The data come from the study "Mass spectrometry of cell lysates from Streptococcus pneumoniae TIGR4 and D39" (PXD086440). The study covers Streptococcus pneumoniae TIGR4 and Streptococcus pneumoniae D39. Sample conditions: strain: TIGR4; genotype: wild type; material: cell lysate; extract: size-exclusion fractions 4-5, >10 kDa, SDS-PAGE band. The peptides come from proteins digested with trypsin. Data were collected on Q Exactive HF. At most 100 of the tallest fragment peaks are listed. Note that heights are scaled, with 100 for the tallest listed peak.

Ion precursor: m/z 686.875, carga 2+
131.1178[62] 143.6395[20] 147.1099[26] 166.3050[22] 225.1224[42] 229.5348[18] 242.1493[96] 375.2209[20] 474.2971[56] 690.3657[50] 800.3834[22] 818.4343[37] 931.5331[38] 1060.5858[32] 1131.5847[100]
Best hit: LQAELQTDVSLR (fairly confident)
Mods: none
Monoisotopic mass: 1371.7358 Da
Intensity explained: 65%
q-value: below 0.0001
Source protein: Large ribosomal subunit assembly factor BipA (bipA, A0A0H2ZQ39)
Location: 340-351
Taxon: Streptococcus pneumoniae
Neutral mass: 1371.735 Da
Explained peaks: 225.12: b2-NH3; 242.15: b2; 474.30: y4; 690.37: y6; 818.43: y7; 931.53: y8; 1131.58: y10